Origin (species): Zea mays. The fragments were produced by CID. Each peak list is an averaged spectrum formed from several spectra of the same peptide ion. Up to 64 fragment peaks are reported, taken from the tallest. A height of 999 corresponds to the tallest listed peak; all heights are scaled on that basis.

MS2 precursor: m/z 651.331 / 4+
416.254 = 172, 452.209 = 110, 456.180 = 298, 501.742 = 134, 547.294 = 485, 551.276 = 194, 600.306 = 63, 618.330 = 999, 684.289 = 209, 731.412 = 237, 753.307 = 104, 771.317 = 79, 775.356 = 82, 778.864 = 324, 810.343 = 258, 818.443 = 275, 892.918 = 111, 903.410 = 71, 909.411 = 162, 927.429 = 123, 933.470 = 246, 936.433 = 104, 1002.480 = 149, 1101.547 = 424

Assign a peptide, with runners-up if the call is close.
1. LGLC[+57.0215]HGHQVVPWGDLDSLAMLQR (prob. 99%)

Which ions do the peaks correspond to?
416.254 (y3), 452.209 (b8^2+), 456.180 (int. PWGD), 501.742 (b9^2+), 547.294 (y4), 551.276 (b10^2+), 618.330 (y5), 684.289 (int. PWGDLD), 731.412 (y6), 775.356 (b7), 778.864 (b14^2+), 818.443 (y7), 892.918 (b16^2+), 903.410 (b8), 927.429 (b17-H2O^2+), 933.470 (y8), 936.433 (b17^2+), 1002.480 (b9), 1101.547 (b10)

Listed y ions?
y3, y4, y5, y6, y7 and y8.

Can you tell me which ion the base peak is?
The ion at m/z 618.330 is y5, corresponding to the last 5 residues (AMLQR), charge 1+.

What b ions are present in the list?
b7, b8, b9, b10, b14, b16 and b17.